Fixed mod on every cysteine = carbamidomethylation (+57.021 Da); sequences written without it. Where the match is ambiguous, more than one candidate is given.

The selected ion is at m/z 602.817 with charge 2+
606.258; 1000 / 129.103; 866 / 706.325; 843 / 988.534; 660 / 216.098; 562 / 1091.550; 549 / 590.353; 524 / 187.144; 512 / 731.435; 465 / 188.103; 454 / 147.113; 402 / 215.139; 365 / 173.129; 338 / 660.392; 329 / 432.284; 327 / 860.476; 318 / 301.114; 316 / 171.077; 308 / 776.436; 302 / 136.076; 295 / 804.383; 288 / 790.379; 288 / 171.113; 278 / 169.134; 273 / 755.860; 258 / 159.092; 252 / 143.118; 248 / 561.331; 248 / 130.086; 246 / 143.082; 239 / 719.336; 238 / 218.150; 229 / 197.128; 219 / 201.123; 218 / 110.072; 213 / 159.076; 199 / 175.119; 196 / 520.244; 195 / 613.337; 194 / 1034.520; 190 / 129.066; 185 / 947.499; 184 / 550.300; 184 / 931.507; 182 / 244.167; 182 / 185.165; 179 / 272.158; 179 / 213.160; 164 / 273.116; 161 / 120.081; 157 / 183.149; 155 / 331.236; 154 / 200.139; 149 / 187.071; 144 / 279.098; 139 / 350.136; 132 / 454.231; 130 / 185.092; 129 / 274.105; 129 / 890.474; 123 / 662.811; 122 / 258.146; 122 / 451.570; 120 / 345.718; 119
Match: IGSGNWGTTIAK
Reliability: very high, 99%
Alternatives: none
Formula: C53H85N15O17 | Share of listed intensity explained: 30% | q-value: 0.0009 | Cleavage: one end was not made by the enzyme | Residues the ladder does not order: G7-T8
Peak assignments: {"y1-H2O": 129.103, "y11": 1091.550, "y6": 590.353, "y1": 147.113, "y4": 432.284, "y7": 776.436, "b2": 171.113, "W immonium": 159.092, "a2": 143.118, "y1-NH3": 130.086, "y2": 218.150, "y2-NH3": 201.123, "y10": 1034.520, "y9": 947.499, "y3": 331.236, "y2-H2O": 200.139, "y8": 890.474, "b3": 258.146}

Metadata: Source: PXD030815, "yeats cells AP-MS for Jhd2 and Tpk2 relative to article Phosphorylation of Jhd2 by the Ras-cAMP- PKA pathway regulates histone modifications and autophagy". Sampled organism(s): Saccharomyces cerevisiae. The study asks how glucose availability, via the Ras-cAMP-PKA pathway, regulates histone H3K4 trimethylation through phosphorylation of the demethylase Jhd2 by the PKA subunit Tpk2. Affinity purification-mass spectrometry of tagged Jhd2 and Tpk2 from yeast was used to find interacting proteins and to map Jhd2 phosphorylation sites (S321, S340). Conditions of this sample: material: affinity-purified protein complexes from cell lysate; medium: YPD rich medium; time: grown to OD600 1.0; extract: anti-FLAG or IgG bead affinity purification, on-bead trypsin digest. The protease here was trypsin. Fragment spectra were generated by HCD and measured on Q Exactive HF.